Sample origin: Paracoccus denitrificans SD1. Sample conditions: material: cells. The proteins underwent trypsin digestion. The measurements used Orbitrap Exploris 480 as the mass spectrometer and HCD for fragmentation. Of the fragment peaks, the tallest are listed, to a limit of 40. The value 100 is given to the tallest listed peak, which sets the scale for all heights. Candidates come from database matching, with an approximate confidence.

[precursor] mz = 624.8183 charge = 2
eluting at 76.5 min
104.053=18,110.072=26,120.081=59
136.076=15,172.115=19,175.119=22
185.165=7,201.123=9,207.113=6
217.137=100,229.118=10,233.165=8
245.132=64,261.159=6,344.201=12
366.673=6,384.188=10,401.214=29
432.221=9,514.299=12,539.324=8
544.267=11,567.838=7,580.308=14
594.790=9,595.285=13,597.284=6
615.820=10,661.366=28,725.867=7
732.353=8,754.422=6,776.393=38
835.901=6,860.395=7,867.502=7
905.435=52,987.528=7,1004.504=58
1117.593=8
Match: MLVEDFLPER
Estimated probability: 0.99
Not ruled out: n/a
Calculated monoisotopic mass: 1247.6220 Da
Mass error: +0.0 ppm
Matched intensity: 72%
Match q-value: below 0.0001
Protein's organism: Paracoccus denitrificans
Precursor neutral mass: 1247.622 Da
Order not shown by the fragments: P8-E9
Matched peaks:
104.05 → imm. M
120.08 → imm. F
175.12 → y1
201.12 → internal-VE-CO
217.14 → a2
229.12 → internal-VE
233.17 → internal-FL-CO
245.13 → b2
261.16 → internal-FL
344.20 → b3
384.19 → y3-NH3
401.21 → y3
514.30 → y4
661.37 → y5
776.39 → y6
905.44 → y7
1004.50 → y8
1117.59 → y9